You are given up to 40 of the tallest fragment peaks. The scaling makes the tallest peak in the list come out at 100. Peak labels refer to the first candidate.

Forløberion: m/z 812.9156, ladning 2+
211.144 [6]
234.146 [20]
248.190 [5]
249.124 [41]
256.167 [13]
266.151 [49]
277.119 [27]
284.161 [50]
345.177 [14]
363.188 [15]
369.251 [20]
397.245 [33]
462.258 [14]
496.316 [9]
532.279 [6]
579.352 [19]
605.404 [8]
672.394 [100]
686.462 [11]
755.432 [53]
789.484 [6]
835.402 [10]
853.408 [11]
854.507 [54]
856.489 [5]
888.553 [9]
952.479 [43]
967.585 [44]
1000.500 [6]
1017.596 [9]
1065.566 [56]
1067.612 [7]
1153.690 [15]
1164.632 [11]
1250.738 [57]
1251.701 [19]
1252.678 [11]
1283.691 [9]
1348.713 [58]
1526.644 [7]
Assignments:
mz,ion
211.14,internal-PL
234.15,y2
249.12,a2
266.15,internal-PSV-H2O
277.12,b2
284.16,internal-PSV
345.18,y3-H2O
363.19,y3
397.25,internal-PSVI
462.26,y4
496.32,internal-PSVIV
672.39,y6
755.43,y7-H3PO4
835.40,y7-H2O
853.41,y7
854.51,y8-H3PO4
952.48,y8
967.59,y9-H3PO4
1065.57,y9
1153.69,y11-H3PO4
1164.63,y10
1250.74,y12-H3PO4
1348.71,y12
Best hit: FEPSVIVT[Phospho]PLVESK
Probability: 0.99
Modified residues: phosphorylation on T8; Theoretical neutral mass: 1623.8161 Da; Backbone bonds with an ion: 9 of 13; Protein: CASP8-associated protein 2 (CASP8AP2, Q9UKL3); Taxon: Homo sapiens; Measured neutral mass: 1623.817 Da

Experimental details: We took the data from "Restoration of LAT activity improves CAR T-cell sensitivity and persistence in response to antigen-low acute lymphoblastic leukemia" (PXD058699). Sample species: Homo sapiens. Digestion enzyme: trypsin. MS instrument: Q Exactive HF-X. Fragment m/z values are singly charged equivalents where a charge could be assigned, and as recorded otherwise.